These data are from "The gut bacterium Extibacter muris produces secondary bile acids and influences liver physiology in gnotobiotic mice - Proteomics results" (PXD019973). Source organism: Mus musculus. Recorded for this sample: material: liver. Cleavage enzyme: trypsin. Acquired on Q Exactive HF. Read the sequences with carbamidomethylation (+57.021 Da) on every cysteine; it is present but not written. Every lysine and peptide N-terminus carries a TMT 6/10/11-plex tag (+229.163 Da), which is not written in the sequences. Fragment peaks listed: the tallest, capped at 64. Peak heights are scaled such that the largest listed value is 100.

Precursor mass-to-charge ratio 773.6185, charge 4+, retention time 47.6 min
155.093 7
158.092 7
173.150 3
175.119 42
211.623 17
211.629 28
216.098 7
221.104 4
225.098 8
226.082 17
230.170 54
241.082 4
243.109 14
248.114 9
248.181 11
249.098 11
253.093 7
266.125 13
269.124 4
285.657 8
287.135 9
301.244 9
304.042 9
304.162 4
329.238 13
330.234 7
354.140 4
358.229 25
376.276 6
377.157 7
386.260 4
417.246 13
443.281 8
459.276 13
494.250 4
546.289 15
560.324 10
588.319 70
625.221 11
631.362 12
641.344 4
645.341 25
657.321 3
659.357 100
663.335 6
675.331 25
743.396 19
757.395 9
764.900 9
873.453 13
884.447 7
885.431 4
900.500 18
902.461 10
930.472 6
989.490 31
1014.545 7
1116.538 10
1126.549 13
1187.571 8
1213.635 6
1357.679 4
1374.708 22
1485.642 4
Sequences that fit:
* QTEALQNQAQHQEDDHSQVEELER - 0.99
Modified residues: only the fixed ones
Calculated monoisotopic mass: 3090.4442 Da
Explained intensity: 63%
Bonds covered: 16 of 23
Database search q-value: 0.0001
Protein match: Pyridoxal-dependent decarboxylase domain-containing protein 1 (Pdxdc1, Q99K01)
Location: 762-785
Precursor neutral mass: 3090.445 Da
Stretches of unproven order: L5-Q6, Q8-A9, Q10-Q12, E13-D15, Q18-V19
Assignments:
y1-NH3	158.092
y1	175.119
internal-SQ	216.098
internal-HS	225.098
cleaved tag	230.170
internal-QN	243.109
internal-DH	253.093
internal-QH	266.125
y2-NH3	287.135
y2	304.162
a1	330.234
b1	358.229
y3	417.246
b2	459.276
y4	546.289
a3	560.324
b3	588.319
a4	631.362
b4-H2O	641.344
y5-H2O	657.321
b4	659.357
y5	675.331
y7-H2O	884.447
y7-NH3	885.431
b6	900.500
y7	902.461
y8	989.490
b7	1014.545
y9	1126.549
b9	1213.635
y12	1485.642